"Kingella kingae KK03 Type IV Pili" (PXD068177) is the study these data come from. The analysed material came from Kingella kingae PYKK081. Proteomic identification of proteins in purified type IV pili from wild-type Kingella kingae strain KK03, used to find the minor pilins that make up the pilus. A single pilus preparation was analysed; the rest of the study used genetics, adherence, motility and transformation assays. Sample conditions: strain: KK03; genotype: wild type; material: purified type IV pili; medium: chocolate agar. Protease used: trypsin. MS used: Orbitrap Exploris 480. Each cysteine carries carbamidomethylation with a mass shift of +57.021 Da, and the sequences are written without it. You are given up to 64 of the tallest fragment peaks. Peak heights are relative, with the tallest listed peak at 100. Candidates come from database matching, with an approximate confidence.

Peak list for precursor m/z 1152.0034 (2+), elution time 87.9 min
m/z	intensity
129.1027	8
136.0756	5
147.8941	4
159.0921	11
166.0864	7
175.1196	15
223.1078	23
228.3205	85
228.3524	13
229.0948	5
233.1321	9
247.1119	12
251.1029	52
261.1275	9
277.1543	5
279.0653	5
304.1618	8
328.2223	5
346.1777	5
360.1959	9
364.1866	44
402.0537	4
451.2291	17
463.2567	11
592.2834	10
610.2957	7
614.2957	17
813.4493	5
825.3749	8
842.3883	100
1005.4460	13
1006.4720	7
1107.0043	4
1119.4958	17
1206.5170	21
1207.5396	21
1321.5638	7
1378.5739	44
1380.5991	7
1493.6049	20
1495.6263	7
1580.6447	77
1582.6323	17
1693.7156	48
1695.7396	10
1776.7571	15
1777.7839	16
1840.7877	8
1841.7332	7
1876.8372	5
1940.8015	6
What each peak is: 175.1196 (y1 +R), 304.1618 (y2 +E), 451.2291 (y3 +F), 614.2957 (y4 +Y), 842.3883 (y6 +PM), 1005.4460 (y7 +Y), 1119.4958 (y8 +N), 1206.5170 (y9 +S), 1321.5638 (y10 +D), 1378.5739 (y11 +G), 1493.6049 (y12 +D), 1580.6447 (y13 +S), 1693.7156 (y14 +L), 251.1029 (b2 +SY), 364.1866 (b3 +L), 463.2567 (b4 +V), 610.2957 (b5 +M[+15.9949]), 1776.7571 (y15-CH4SO), 346.1777 (b3-H2O), 592.2834 (b5-H2O), 223.1078 (a2), 233.1321 (int. M[+15.9949]L-CO), 247.1119 (int. VM[+15.9949]), 261.1275 (int. M[+15.9949]L), 277.1543 (int. YL), 360.1959 (int. LVM[+15.9949]), 136.0756 (imm(Y))
ID: SYLVM[+15.9949]LSDGDSNYPMYFER - very high
Modifications: oxidation on M5
Monoisotopic mass: 2301.9922 Da
Backbone bonds with an ion: 16 of 18
Protein's organism: Kingella kingae
Neutral mass: 2301.992 Da